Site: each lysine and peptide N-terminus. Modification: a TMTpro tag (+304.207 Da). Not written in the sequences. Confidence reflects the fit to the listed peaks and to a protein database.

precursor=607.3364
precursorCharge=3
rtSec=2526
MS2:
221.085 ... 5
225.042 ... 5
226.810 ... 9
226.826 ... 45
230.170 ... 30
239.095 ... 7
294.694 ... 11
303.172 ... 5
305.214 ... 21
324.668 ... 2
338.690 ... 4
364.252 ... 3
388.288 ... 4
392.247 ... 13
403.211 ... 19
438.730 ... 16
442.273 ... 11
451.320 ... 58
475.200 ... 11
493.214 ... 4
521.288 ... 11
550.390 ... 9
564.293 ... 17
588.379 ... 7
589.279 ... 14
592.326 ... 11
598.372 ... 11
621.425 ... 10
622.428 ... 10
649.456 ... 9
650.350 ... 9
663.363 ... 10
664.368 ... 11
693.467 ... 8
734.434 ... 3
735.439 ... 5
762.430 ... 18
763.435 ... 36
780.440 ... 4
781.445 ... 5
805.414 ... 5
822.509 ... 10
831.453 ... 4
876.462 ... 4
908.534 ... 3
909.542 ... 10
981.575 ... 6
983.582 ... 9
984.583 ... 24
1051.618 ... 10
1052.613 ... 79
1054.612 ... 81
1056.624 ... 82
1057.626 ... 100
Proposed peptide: HYAEALNEHK (prob. 99%)
Formula: C69[13C]14H128N18[15N]4O23
Precursor mass error: -0.0 ppm
Share of listed intensity explained: 17%
Bonds covered: 7 of 9
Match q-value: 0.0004
Protein: Trigger factor (tig, Q6MH01)
Residues: 74-83
Neutral mass: 1818.987 Da
Explained peaks:
294.69 → y2^2
303.17 → b2^2
305.21 → intact tag
338.69 → b3^2
403.21 → b4^2
438.73 → b5^2
442.27 → b1
451.32 → y1
588.38 → y2
805.41 → b4

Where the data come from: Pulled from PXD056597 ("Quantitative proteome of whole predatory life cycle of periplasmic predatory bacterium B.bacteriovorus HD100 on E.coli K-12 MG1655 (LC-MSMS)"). In terms of species, the sample is from Bdellovibrio bacteriovorus HD100. Experimental condition: strain: HD100 and K-12 MG1655; material: cell pellet; genotype: wild type; medium: Ca/HEPES buffer. Cleaved with trypsin. The mass spectrometer was Orbitrap Fusion Lumos.